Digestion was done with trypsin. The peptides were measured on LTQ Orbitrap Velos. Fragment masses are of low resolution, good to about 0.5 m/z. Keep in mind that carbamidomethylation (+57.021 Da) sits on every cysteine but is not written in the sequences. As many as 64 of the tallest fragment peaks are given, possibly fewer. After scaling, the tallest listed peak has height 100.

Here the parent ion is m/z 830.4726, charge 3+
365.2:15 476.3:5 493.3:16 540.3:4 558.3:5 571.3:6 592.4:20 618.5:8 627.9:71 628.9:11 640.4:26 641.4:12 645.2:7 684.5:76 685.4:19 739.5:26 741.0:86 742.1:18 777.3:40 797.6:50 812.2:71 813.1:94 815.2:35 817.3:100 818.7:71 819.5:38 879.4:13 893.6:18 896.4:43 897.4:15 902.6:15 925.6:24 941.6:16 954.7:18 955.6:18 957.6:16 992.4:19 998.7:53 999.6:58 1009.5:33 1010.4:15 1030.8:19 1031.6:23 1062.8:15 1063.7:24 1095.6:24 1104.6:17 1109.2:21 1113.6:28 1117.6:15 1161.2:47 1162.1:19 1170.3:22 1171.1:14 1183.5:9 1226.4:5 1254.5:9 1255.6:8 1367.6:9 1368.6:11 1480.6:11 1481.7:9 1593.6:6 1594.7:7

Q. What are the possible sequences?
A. AALSSQQQQQLALLLQQFQTLK[Label:2H(4)] - confident

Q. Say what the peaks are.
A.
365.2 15 y3
476.3 5 y4-NH3
493.3 16 y4
540.3 4 b6-H2O
558.3 5 b6
571.3 6 ?
592.4 20 b11^2+
618.5 8 y10^2+
627.9 71 b12^2+
628.9 11 ?
640.4 26 y5
641.4 12 y5 isotope
645.2 7 ?
684.5 76 b13^2+
685.4 19 ?
739.5 26 ?
741.0 86 b14^2+
742.1 18 ?
777.3 40 ?
797.6 50 b15^2+
812.2 71 ?
813.1 94 ?
815.2 35 ?
817.3 100 ?
818.7 71 ?
819.5 38 ?
879.4 13 y7-NH3
893.6 18 y15-H2O^2+
896.4 43 y7
897.4 15 y7 isotope
902.6 15 y15^2+
925.6 24 b17^2+
941.6 16 ?
954.7 18 ?
955.6 18 ?
957.6 16 y16-H2O^2+
992.4 19 ?
998.7 53 ?
999.6 58 ?
1009.5 33 y8
1010.4 15 y8 isotope
1030.8 19 y17^2+
1031.6 23 ?
1062.8 15 b19^2+
1063.7 24 ?
1095.6 24 ?
1104.6 17 y9-H2O or b20-H2O^2+
1109.2 21 ?
1113.6 28 b20^2+
1117.6 15 y19^2+
1161.2 47 b21-H2O^2+
1162.1 19 ?
1170.3 22 b21^2+
1171.1 14 ?
1183.5 9 b11
1226.4 5 ?
1254.5 9 b12
1255.6 8 b12 isotope
1367.6 9 b13
1368.6 11 ?
1480.6 11 b14
1481.7 9 b14 isotope
1593.6 6 ?
1594.7 7 ?

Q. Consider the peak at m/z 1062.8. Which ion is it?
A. m/z 1062.8: b19^2+, the first 19 residues (AALSSQQQQQLALLLQQFQ), charge 2+.